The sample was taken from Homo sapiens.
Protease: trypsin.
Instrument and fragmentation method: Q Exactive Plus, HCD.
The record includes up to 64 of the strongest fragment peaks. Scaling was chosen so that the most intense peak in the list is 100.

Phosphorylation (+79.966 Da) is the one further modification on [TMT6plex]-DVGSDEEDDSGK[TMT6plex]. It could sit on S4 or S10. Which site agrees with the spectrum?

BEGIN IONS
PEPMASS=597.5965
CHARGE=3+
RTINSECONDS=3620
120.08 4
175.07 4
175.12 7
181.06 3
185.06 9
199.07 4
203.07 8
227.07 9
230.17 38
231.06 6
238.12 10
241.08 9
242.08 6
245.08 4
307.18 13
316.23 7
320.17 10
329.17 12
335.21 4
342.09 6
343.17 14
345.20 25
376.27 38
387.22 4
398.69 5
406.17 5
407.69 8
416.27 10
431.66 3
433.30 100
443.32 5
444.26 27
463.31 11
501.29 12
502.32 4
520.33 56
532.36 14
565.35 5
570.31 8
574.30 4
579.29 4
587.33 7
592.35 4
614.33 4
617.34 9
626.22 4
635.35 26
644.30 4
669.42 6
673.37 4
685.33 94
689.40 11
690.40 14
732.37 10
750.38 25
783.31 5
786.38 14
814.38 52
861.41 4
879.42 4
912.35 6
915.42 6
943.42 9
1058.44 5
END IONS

Modification at S4 explains y3 at 520.33, y4 at 635.35 and y5 at 750.38; modification at S10 does not. The peptide is [TMT6plex]-DVGS[Phospho]DEEDDSGK[TMT6plex], with the modification on S4.

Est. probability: 99%
Ions assigned: 433.30 = y2, 685.33 = b5-H3PO4, 520.33 = y3, 814.38 = b6-H3PO4, 376.27 = y1, 230.17 = intact tag, 444.26 = b2, 635.35 = y4, 750.38 = y5, 345.20 = b1, 501.29 = b3, 416.27 = a2, 732.37 = y5-H2O, 943.42 = b7-H3PO4, 227.07 = int. DE-H2O, 617.34 = y4-H2O, 185.06 = int. DS-H2O, 203.07 = int. DS, 570.31 = b4-H3PO4, 912.35 = b6, 231.06 = int. DD, 1058.44 = b8-H3PO4, 783.31 = b5, 245.08 = int. DE, 175.07 = int. DS-CO, 502.32 = y3-H2O, 879.42 = y6, 861.41 = y6-H2O